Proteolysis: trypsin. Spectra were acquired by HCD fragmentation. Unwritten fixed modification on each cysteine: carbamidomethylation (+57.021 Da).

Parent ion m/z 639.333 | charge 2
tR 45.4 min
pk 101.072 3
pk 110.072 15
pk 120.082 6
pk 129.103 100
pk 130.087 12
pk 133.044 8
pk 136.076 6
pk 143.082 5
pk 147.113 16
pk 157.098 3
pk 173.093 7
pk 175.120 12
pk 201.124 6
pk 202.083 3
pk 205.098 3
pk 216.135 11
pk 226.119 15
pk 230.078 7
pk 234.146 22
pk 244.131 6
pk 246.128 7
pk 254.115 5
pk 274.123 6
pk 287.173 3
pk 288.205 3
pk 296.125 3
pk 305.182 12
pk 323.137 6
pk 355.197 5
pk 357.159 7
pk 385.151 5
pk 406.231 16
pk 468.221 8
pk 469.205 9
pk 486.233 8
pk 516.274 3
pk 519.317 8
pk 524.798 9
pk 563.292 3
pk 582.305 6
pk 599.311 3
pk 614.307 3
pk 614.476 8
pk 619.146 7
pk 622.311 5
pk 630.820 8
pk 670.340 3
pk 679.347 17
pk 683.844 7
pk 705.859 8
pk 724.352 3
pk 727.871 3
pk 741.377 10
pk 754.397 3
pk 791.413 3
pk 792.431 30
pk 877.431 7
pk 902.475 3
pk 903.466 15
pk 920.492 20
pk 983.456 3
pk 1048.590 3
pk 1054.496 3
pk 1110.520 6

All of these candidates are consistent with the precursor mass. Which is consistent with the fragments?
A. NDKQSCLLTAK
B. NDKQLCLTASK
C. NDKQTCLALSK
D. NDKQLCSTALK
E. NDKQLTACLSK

The answer is NDKQLCLTASK, option B. Number of matched b and y ions: 8 for A, 13 for B, 9 for C, 11 for D and 11 for E.

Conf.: 0.99
Fragment assignments: 101.072 = immonium Q; 129.103 = y1-H2O; 130.087 = y1-NH3; 133.044 = immonium C(cam); 147.113 = y1; 173.093 = internal TA; 202.083 = a2; 216.135 = y2-H2O; 230.078 = b2; 234.146 = y2; 244.131 = internal DK; 246.128 = internal LC-CO; 274.123 = internal LC; 287.173 = y3-H2O; 305.182 = y3; 406.231 = y4; 468.221 = b4-H2O; 469.205 = b4-NH3; 486.233 = b4; 519.317 = y5; 524.798 = y9++; 582.305 = y10++; 630.820 = parent-NH3++; 679.347 = y6; 792.431 = y7; 902.475 = y8-H2O; 903.466 = y8-NH3; 920.492 = y8; 1048.590 = y9